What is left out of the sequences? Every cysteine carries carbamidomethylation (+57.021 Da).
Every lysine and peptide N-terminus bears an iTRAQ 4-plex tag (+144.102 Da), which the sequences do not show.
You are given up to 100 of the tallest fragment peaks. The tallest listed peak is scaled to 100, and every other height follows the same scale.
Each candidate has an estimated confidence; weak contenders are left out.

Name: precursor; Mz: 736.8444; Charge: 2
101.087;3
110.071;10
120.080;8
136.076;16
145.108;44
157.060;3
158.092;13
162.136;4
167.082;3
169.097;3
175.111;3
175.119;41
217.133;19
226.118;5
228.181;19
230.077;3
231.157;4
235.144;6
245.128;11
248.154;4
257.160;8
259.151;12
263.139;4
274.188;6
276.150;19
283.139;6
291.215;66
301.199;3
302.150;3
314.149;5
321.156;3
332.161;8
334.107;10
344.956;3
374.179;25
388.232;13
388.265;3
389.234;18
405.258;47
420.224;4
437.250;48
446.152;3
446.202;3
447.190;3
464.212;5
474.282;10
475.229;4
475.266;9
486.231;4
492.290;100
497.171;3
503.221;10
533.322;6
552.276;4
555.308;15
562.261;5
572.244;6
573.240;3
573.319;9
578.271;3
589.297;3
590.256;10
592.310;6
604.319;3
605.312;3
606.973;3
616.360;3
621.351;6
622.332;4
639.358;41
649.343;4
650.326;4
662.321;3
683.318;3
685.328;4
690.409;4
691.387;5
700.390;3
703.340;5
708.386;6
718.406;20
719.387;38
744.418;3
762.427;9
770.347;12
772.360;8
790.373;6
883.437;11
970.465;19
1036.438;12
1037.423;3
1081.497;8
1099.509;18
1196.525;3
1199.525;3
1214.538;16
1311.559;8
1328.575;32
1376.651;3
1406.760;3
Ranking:
1) NDESLSMDYVR (confidence 0.99)
Mods: only the fixed ones | Molecular formula: C58[13C]3H97N16[15N]O23S | Backbone bonds with an ion: 10 of 10 | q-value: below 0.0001 | Protein: Intermembrane lipid transfer protein VPS13A (Vps13a, Q5H8C4) | Location: 1904-1914 | Species: Mus musculus | Observed mass: 1471.674 Da
Fragment matches: 437.250 (y3); 145.108 (whole tag); 175.119 (y1); 374.179 (b2); 970.465 (y8); 1099.509 (y9); 136.076 (Imm-Y); 1214.538 (y10); 158.092 (y1-NH3); 1036.438 (b8); 259.151 (b1); 770.347 (y6); 883.437 (y7); 503.221 (b3); 334.107 (internal SMD); 590.256 (b4); 257.160 (y2-NH3); 772.360 (b6-H2O); 332.161 (internal LSM); 1081.497 (y9-H2O); 274.188 (y2); 572.244 (b4-H2O); 790.373 (b6); 703.340 (b5); 562.261 (a4); 685.328 (b5-H2O); 475.229 (a3); 552.276 (y4); 420.224 (y3-NH3); 231.157 (a1); 497.171 (internal SMDY); 683.318 (y5); 1196.525 (y10-H2O); 447.190 (internal LSMD)

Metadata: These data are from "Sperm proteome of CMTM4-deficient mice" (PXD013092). Organism of origin: Mus musculus. Sample details: material: sperm; itraq mix: Cmtm4 knockout and wild type. enzyme=trypsin. Data acquired on Q Exactive.